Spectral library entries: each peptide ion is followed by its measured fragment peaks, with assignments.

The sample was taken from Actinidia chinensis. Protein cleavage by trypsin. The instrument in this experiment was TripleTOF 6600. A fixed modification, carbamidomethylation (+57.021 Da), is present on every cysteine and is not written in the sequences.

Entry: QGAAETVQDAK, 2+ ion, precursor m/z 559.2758
129.102 2 y1-H2O
147.112 3 y1
158.092 2 a2
186.090 3 b2
201.085 3 AE internal
218.150 5 y2
239.119 2 b3-H2O
240.101 2 b3-NH3
244.164 2
257.124 7 b3
283.136 7
311.135 8 b4-NH3
318.791 3
333.181 4 y3
439.188 2 b5-H2O
440.178 8 b5-NH3
444.212 3 y4-NH3
457.206 2 b5
461.236 15 y4
463.702 2
487.739 2
499.270 3
523.212 3
541.224 5 b6-NH3
541.272 2
541.761 9
550.271 100 prec-H2O 2+
553.563 2
622.284 5
639.302 2 b7-H2O
661.354 35 y6
767.355 2 b8-H2O
772.392 7 y7-H2O
790.396 20 y7
861.428 13 y8
882.397 10 b9-H2O
883.368 3 b9-NH3
932.471 8 y9
953.435 2 b10-H2O
989.487 6 y10
Assignment confidence: 0.99

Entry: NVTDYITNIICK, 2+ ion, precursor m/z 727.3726
136.077 3 immonium Y
141.102 2
169.098 5
186.124 64 a2
214.118 27 b2
307.143 16 y2
315.166 7 b3
329.182 2 ITN internal
380.144 3 TDY internal
420.226 9 y3
430.192 8 b4
533.310 3 y4
565.266 2
593.263 4
647.354 10 y5
706.340 3 b6
745.400 2
748.400 44 y6
754.404 3
763.479 2
821.394 3
853.362 2
861.483 12 y7
862.488 18
982.406 2
1024.544 6 y8
1025.551 17
1035.513 3
1053.428 7
1139.577 6 y9
1140.579 29
1148.588 2
1223.622 3
1240.623 18 y10
1241.628 100
1350.678 4
1436.723 4
1558.904 6
1965.000 2
2016.070 3
Assignment confidence: 0.99

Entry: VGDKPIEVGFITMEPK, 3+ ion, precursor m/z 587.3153
120.080 28 immonium F
159.113 10
185.165 10
187.109 12 y3 2+
201.121 15
213.160 18
229.120 13 EV internal
244.164 24 y2
355.195 12 y3-H2O
370.206 12 b7 2+
373.215 9 y3
458.326 10
504.247 25 y4
507.785 12
532.308 13
605.297 100 y5
645.401 11
716.432 19
718.384 65 y6
739.404 78 b7
747.381 12
763.892 13
765.394 9
787.406 16
796.400 9
796.445 15
812.420 10
823.396 25
830.932 15 y15 2+
838.471 43 b8
848.430 45 y7-NH3
850.395 12
865.456 21 y7
895.494 64 b9
922.470 72 y8
961.507 25
1011.542 14
1021.535 18 y9
1042.563 54 b10
1530.764 15
Assignment confidence: 0.99